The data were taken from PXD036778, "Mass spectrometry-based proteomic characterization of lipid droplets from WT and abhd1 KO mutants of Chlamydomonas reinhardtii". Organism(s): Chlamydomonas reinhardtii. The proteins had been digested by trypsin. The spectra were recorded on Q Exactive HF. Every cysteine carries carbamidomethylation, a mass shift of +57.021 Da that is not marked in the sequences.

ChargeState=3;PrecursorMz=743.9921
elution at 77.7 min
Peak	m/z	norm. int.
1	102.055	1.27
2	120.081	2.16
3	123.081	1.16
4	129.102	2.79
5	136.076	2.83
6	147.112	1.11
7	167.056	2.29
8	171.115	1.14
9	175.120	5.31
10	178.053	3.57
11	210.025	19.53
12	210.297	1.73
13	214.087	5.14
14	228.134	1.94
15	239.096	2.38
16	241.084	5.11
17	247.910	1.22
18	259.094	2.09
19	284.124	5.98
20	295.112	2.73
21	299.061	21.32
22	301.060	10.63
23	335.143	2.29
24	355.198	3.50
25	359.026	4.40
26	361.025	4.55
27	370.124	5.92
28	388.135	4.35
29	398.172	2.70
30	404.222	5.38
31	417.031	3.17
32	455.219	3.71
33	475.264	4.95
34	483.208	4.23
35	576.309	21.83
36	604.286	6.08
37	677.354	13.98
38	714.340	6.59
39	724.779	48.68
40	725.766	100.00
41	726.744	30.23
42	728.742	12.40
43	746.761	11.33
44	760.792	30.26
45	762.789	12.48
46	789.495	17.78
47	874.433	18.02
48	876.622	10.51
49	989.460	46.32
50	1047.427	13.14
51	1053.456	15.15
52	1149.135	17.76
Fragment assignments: 102.055: a1, 120.081: imm(F), 175.120: y1, 241.084: b2-H2O, 259.094: b2, 370.124: b3-H2O, 388.135: b3, 404.222: y3, 475.264: y4, 483.208: b4-H2O, 576.309: y5, 677.354: y6, 874.433: y8-CH4SO, 989.460: y9-CH4SO, 1053.456: y9
Potential peptides:
1) EEELFM[+15.9949]PDAVDM[+15.9949]NTTATQR (0.90)
Elemental formula: C91H144N24O37S2
Matched intensity: 27%
Bonds covered: 8 of 18
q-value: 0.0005
From protein: GTP-binding protein YPTC5 (YPTC5, Q39573)
Position in protein: 182-200
Taxon: Chlamydomonas reinhardtii
Neutral mass: 2228.954 Da
Order taken from the database: L4-V10, D11-N13, T17-Q18